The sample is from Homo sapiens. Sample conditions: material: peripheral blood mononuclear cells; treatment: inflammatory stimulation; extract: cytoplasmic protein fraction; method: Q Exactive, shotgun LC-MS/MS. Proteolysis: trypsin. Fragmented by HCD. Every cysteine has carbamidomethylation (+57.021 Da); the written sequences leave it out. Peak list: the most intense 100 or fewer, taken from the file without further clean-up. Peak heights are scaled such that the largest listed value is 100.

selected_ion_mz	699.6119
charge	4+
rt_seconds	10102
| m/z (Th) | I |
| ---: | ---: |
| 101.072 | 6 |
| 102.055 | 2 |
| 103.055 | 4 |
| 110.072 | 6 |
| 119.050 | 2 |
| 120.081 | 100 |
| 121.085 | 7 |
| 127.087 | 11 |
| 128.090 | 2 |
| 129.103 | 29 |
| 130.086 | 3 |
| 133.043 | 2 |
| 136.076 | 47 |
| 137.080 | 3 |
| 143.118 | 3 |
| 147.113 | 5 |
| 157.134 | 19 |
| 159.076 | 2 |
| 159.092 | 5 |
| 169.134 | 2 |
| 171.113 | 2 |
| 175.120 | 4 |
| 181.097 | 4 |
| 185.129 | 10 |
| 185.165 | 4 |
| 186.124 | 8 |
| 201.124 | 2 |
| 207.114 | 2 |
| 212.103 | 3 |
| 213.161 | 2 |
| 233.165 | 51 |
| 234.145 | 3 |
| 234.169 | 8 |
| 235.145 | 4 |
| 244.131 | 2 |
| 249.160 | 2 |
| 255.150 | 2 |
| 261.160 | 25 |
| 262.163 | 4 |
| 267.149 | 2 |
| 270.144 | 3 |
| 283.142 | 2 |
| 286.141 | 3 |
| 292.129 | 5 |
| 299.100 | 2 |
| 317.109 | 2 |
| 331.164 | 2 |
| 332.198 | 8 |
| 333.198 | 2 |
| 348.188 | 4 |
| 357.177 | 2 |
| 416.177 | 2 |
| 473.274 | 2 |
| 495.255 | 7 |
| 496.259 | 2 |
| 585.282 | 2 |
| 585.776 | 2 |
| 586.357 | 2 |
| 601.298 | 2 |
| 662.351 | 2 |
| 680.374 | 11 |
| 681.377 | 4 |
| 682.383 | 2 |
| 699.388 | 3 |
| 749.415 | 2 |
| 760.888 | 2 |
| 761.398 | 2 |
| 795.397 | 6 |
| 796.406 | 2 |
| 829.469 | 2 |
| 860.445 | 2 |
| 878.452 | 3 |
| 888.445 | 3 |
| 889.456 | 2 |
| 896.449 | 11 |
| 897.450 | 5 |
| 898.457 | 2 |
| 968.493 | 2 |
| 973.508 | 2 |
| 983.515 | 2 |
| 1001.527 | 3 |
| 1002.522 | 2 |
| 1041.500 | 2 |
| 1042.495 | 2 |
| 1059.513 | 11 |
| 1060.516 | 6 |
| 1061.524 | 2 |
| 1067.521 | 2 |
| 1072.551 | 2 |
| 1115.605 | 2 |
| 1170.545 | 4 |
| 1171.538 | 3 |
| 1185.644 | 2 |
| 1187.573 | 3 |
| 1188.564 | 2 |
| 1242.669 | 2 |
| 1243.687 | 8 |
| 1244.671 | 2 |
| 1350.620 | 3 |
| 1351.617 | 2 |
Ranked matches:
1. FLALGDSGVGKTSVLYQYTDGKFNSK: confident
Mods: none
Formula: C127H195N31O40
Calculated monoisotopic mass: 2794.4178 Da
Protein: Ras-related protein Rab-27A (RAB27A, P51159)
Residues: 12-37
Protein's organism: Homo sapiens
Identified fragments:
m/z 120.08: imm F
m/z 233.17: a2+
m/z 136.08: imm Y
m/z 129.10: y1-H2O+
m/z 261.16: b2+
m/z 157.13: internal LA-CO
m/z 1059.51: y9+
m/z 896.45: y8+
m/z 680.37: y6+
m/z 185.13: internal LA
m/z 332.20: b3+
m/z 186.12: internal GK
m/z 234.17: a2+ M+1
m/z 121.09: imm F M+1
m/z 495.26: y4+
m/z 795.40: y7+
m/z 1060.52: y9+ M+1
m/z 101.07: imm Q
m/z 897.45: y8+ M+1
m/z 292.13: internal YQ
m/z 147.11: y1+
m/z 262.16: b2+ M+1
m/z 1170.55: y10-NH3+
m/z 348.19: y3+
m/z 681.38: y6+ M+1
m/z 185.17: internal VL-CO
m/z 137.08: imm Y M+1
m/z 143.12: internal LG-CO
m/z 234.15: y2+
m/z 130.09: y1-NH3+
m/z 1187.57: y10+
m/z 286.14: internal LGD
m/z 171.11: internal LG
m/z 1041.50: y9-H2O+
m/z 585.78: y10-NH3++
m/z 1042.50: y9-H2O+ M+1
m/z 796.41: y7+ M+1
m/z 496.26: y4+ M+1
m/z 1061.52: y9+ M+2
m/z 213.16: internal VL
m/z 333.20: b3+ M+1
m/z 585.28: y10-H2O++
m/z 331.16: y3-NH3+
m/z 244.13: internal SGV
m/z 357.18: internal ALGD
m/z 682.38: y6+ M+2
m/z 898.46: y8+ M+2
m/z 860.45: b9+
m/z 317.11: internal GDSG
m/z 968.49: y17++